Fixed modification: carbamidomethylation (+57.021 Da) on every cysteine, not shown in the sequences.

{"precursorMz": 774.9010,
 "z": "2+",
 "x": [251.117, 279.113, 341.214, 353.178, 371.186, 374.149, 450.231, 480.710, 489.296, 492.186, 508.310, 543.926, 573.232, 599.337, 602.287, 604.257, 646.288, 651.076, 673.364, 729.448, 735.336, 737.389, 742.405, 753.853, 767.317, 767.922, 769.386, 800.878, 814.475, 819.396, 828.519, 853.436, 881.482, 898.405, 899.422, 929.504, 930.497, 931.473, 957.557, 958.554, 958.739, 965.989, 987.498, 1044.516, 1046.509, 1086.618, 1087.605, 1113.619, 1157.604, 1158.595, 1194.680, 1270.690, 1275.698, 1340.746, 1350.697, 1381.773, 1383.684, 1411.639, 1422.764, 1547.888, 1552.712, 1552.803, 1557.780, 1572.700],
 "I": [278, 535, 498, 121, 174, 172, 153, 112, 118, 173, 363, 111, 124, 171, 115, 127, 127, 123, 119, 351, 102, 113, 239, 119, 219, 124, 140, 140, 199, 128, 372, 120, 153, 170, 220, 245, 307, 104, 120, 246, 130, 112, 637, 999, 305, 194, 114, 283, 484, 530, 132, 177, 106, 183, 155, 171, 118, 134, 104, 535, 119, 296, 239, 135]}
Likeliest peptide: FMIIGGGMAYTFLK
How sure: 0.90
Could also be: none
Mods: none | Monoisotopic mass: 1547.7880 Da | Mass error: -0.4 ppm | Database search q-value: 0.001 | Protein: Phosphoglycerate kinase 2 (Pgk2, P09041) | Precursor neutral mass: 1547.787 Da | Peptide ends: one end was not made by the enzyme | Order not fixed by the main ion series: F1-M2, G6-M8, A9-Y10, T11-K14
Peak labels: y10 (1044.516), y9 (987.498), b2 (279.113), y11 (1157.604), y4 (508.310), a2 (251.117), y6 (742.405), y12 (1270.690)

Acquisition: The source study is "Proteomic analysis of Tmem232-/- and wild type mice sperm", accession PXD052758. The sample was taken from Mus musculus. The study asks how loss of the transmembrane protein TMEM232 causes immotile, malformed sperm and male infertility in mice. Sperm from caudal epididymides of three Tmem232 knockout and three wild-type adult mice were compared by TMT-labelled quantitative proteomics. Sample details: material: sperm from caudal epididymis; time: 8 weeks old; multiplexed genotypes: Tmem232 knockout and wild type. Peptides were generated by digestion with trypsin. Instrument for these spectra: timsTOF Pro. Multiply charged fragments may be listed at their singly charged m/z, since the data were charge-deconvoluted.